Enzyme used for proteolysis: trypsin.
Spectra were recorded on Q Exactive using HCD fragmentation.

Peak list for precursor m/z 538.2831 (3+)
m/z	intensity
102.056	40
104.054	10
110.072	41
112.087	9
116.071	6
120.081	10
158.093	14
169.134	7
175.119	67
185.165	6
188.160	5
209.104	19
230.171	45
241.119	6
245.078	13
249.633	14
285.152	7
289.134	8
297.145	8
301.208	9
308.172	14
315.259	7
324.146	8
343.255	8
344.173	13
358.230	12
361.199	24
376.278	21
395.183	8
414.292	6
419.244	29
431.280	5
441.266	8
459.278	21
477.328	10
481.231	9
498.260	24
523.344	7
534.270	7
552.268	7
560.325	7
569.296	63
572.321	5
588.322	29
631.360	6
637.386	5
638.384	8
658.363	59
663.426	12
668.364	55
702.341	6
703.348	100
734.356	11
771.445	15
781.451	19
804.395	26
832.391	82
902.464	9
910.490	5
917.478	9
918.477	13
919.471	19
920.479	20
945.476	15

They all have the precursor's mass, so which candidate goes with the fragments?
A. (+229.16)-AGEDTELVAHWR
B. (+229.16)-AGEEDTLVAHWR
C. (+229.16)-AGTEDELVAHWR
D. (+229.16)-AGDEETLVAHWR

Which one? C, (+229.16)-AGTEDELVAHWR. Matched b and y ions: 14 for A, 12 for B, 16 for C and 12 for D.

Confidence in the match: 0.99
Interpreted peaks: 102.056 -> imm. E; 110.072 -> imm. H; 112.087 -> imm. R-NH3; 158.093 -> y1-NH3; 175.119 -> y1; 209.104 -> internal AH; 230.171 -> tag ion; 241.119 -> y3-NH3 2+; 245.078 -> internal ED; 249.633 -> y3 2+; 285.152 -> y4 2+; 301.208 -> b1; 308.172 -> internal VAH; 324.146 -> internal HW; 344.173 -> y2-NH3; 358.230 -> b2; 361.199 -> y2; 395.183 -> internal AHW; 431.280 -> a3; 441.266 -> b3-H2O; 459.278 -> b3; 481.231 -> y3-NH3; 498.260 -> y3; 552.268 -> y4-NH3; 560.325 -> a4; 569.296 -> y4; 588.322 -> b4; 668.364 -> y5; 703.348 -> b5; 781.451 -> y6; 804.395 -> a6; 832.391 -> b6; 910.490 -> y7; 917.478 -> a7; 945.476 -> b7